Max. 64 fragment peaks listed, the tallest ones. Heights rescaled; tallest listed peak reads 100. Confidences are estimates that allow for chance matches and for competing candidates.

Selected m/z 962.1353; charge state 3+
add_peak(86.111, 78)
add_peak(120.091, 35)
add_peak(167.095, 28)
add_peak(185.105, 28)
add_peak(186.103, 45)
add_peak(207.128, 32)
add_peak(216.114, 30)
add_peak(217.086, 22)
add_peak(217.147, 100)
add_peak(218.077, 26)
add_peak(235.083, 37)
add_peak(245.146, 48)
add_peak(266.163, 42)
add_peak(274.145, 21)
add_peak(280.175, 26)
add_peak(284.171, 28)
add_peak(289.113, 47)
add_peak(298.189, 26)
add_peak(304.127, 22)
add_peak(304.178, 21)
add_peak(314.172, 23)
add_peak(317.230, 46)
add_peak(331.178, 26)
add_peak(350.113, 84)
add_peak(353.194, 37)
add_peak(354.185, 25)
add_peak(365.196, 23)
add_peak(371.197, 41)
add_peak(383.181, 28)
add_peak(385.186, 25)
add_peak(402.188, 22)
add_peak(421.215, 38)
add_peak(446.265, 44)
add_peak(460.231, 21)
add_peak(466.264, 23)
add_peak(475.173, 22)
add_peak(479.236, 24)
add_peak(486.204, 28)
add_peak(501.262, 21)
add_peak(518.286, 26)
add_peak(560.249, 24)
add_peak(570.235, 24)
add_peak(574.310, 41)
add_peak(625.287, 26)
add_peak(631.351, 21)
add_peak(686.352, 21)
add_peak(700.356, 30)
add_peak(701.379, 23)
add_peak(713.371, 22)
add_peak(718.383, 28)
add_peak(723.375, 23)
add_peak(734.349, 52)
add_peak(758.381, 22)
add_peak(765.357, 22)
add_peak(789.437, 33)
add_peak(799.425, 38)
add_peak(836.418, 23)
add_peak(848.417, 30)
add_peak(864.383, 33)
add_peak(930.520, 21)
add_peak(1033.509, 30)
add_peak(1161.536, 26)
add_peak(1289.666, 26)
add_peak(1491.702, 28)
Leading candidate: LPSVSFSVISM(+15.99)DLPFSQGQ(+0.98)IC(+57.02)GAEGIK
Confidence in the match: 0.55
Other candidates: LPSVSFSVISM(+15.99)DLPFSQGQIC(+57.02)GAEGIK picked at isotope +1, 0.10; another sequence or form, 0.35
Precursor neutral mass: 2883.384 Da
Fragment ions for the leading candidate: int. SVS at 274.15, b3-H2O at 280.18, b3 at 298.19, y3 at 317.23, int. PSVS at 371.20, int. IC(+57.02)GA at 402.19, int. SVSF at 421.22, y4 at 446.27, b5-H2O at 466.26, y6 at 574.31, b6 at 631.35, b7-H2O at 700.36, b7 at 718.38, y7 at 734.35, b8-H2O at 799.43, b9 at 930.52, y10 at 1033.51, y11 at 1161.54

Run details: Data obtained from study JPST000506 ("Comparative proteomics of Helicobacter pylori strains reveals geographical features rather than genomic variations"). Cleavage enzyme: trypsin.